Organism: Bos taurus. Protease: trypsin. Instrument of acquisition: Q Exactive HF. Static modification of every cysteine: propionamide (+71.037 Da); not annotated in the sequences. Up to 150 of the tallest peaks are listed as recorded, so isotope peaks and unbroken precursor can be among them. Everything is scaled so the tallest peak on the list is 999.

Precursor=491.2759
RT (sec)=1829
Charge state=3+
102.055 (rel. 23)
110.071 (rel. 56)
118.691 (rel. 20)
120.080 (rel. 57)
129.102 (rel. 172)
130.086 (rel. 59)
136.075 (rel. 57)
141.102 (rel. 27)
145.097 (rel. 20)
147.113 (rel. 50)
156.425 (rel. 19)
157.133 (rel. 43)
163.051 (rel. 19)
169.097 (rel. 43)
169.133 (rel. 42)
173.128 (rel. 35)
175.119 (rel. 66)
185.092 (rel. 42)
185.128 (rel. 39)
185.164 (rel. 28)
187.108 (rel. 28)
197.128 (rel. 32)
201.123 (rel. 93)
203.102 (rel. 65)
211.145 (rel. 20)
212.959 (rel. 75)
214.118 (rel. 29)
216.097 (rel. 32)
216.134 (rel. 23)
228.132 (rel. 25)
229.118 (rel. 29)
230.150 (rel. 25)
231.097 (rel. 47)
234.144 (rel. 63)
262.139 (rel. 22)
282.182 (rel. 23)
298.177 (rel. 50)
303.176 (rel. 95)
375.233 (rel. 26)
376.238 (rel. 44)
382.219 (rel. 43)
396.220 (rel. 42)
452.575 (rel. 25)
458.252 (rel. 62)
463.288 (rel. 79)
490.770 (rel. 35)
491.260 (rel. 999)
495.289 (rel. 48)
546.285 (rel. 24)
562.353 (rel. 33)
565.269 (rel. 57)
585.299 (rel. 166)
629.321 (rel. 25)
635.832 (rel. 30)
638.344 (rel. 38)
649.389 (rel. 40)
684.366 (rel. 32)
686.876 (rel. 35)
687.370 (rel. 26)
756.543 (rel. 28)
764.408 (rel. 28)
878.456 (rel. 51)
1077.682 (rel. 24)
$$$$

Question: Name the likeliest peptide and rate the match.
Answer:
1. VPAINVNDSVTKSK - 99%

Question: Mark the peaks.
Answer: 129.102 (y1-H2O) | 130.086 (y1-NH3) | 147.113 (y1) | 169.133 (a2) | 197.128 (b2) | 216.134 (y2-H2O) | 234.144 (y2) | 282.182 (PAI internal) | 396.220 (PAIN internal) | 458.252 (y13^3+) | 463.288 (y4) | 495.289 (b5) | 546.285 (y10^2+) | 562.353 (y5) | 638.344 (y12^2+) | 649.389 (y6) | 686.876 (y13^2+) | 764.408 (y7) | 878.456 (y8)